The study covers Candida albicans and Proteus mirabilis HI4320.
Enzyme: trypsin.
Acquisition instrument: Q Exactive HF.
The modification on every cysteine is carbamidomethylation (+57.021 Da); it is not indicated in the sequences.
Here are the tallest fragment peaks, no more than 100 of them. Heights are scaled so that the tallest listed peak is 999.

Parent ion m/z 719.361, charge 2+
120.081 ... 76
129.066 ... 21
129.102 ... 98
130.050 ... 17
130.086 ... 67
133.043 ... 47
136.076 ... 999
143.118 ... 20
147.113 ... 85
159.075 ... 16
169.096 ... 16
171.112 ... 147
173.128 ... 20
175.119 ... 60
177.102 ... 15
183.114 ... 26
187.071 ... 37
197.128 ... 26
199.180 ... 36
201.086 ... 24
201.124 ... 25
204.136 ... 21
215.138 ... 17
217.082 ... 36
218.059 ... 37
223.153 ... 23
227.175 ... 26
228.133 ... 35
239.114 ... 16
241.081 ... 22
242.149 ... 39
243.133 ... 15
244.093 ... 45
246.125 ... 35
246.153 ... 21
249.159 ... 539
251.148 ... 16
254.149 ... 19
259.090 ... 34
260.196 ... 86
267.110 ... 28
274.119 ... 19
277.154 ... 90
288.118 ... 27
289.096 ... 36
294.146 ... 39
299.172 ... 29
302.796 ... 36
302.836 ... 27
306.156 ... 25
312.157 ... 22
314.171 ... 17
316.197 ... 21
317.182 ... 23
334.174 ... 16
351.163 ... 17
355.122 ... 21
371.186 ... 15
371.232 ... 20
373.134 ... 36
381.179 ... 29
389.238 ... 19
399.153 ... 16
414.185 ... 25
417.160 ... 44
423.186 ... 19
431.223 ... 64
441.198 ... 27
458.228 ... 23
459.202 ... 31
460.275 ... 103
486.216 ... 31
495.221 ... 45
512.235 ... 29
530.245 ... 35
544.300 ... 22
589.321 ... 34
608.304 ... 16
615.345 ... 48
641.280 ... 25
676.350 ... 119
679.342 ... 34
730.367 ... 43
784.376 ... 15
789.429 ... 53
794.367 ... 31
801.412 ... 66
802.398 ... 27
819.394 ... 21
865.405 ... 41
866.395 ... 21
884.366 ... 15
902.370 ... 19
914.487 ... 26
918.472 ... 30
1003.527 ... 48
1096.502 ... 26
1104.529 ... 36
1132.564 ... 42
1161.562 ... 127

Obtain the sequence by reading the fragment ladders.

The precursor at m/z 719.361, charge 2+, has a neutral mass of 1436.707 Da.

Start at 19.018 (water plus a proton) and follow the y series from the C-terminus:
y1 147.113: +128.095 = K
y2 260.196: +113.083 = L/I
y3 389.238: +129.042 = E
y4 460.275: +71.037 = A
y5 589.321: +129.046 = E
y6 676.350: +87.029 = S
y7 789.429: +113.079 = L/I
y8 918.472: +129.043 = E
y10 1104.529: +186.057 = a gap (could be A + D, or E + G, in either order)
y11 1161.562: +57.033 = G
Intact peptide (MH+) less the final y ion: 276.15 = a gap (could be L/I + Y, in either order)

The b-ion series, read from the N-terminus, with a start of 1.007 (one proton):
b2 277.154: +276.147 = a gap (could be L/I + Y, in either order)
b3 334.174: +57.020 = G

What the steps support is [gap 276.147]G[gap 186.057]ELSEAELK; they leave the rest open. L stands for leucine or isoleucine, which have the same mass.

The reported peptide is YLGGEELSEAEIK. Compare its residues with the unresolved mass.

YL weighs 276.147, for the gap of 276.147.
GE weighs 186.064, for the gap of 186.057.
Total: 1436.703 Da calculated, 1436.707 Da from the precursor.

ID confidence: confident
Labelled peaks:
m/z 136.076: immonium Y
m/z 249.159: a2
m/z 171.112: int LG
m/z 1161.562: y11
m/z 676.350: y6
m/z 460.275: y4
m/z 129.102: y1-H2O
m/z 277.154: b2
m/z 260.196: y2
m/z 147.113: y1
m/z 130.086: y1-NH3
m/z 789.429: y7
m/z 244.093: int GGE
m/z 417.160: int SEAE
m/z 187.071: int GE
m/z 373.134: int GGEE
m/z 217.082: int SE
m/z 1104.529: y10
m/z 228.133: int LGG
m/z 589.321: y5
m/z 259.090: int EE
m/z 918.472: y8
m/z 288.118: int SEA
m/z 183.114: int LS-H2O
m/z 201.124: int LS
m/z 201.086: int EA
m/z 241.081: int EE-H2O
m/z 173.128: int LS-CO
m/z 371.232: y3-H2O
m/z 143.118: int LG-CO
m/z 389.238: y3
m/z 215.138: int EL-CO
m/z 314.171: int AEI
m/z 159.075: int GE-CO
m/z 334.174: b3
m/z 243.133: int EL